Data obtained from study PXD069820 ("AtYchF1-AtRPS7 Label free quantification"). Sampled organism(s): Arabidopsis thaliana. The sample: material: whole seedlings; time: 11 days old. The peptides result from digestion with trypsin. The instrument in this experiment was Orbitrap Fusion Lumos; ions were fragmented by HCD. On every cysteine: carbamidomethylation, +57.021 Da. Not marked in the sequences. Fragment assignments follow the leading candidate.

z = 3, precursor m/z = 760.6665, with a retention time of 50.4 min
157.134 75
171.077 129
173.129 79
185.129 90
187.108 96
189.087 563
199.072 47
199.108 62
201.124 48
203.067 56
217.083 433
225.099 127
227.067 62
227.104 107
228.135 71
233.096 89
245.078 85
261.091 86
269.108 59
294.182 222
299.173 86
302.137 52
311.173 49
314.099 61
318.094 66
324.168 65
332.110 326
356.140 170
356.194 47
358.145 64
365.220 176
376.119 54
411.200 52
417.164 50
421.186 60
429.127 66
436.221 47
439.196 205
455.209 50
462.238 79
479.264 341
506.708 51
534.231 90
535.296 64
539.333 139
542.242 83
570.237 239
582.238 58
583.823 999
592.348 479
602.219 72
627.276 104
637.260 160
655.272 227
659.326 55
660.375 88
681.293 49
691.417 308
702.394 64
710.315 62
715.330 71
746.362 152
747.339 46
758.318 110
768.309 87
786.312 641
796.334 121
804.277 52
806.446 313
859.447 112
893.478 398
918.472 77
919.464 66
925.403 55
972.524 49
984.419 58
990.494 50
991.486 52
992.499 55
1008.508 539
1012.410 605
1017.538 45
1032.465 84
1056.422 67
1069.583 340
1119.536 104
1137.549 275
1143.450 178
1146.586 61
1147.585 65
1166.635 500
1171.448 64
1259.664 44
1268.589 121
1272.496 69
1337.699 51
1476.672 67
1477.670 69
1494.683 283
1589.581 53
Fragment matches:
internal VS: 187.108
a2: 189.087
b2-H2O: 199.072
internal PE-CO: 199.108
internal DS: 203.067
b2: 217.083
internal SH: 225.099
internal ED-H2O: 227.067
internal PE: 227.104
internal LN: 228.135
internal EM-CO: 233.096
internal ED: 245.078
internal EM: 261.091
internal HM: 269.108
y2: 294.182
internal LNA: 299.173
internal DVS: 302.137
b3-H2O: 314.099
internal DSD: 318.094
internal VSH: 324.168
b3: 332.110
internal SHM: 356.140
internal MPE: 358.145
y3: 365.220
internal MED: 376.119
internal DSDV: 417.164
internal DVSH: 439.196
internal VSHM: 455.209
y4-NH3: 462.238
y4: 479.264
b9^2: 506.708
y5: 592.348
internal PEMED: 602.219
a6: 627.276
b6-H2O: 637.260
b6: 655.272
y6: 691.417
a7: 758.318
b7-H2O: 768.309
b7: 786.312
y7: 806.446
y8: 893.478
a9: 984.419
y9-H2O: 990.494
y9-NH3: 991.486
y9: 1008.508
b9: 1012.410
y18^2: 1032.465
y10-H2O: 1119.536
y10: 1137.549
b10: 1143.450
y11: 1268.589
b11: 1272.496
y13-H2O: 1476.672
y13-NH3: 1477.670
y13: 1494.683
b14: 1589.581
Proposed sequence: SEDVSHMPEMEDSDVLNAFK - 99%
Molecular formula: C95H146N24O37S2 | Error: +2.4 ppm | Matched intensity: 66% | Bond coverage: 14 of 19 | Observed mass: 2278.978 Da | Termini: one end was not made by the enzyme | Order taken from the database: S1-E2, V4-H6, P8-E9, F19-K20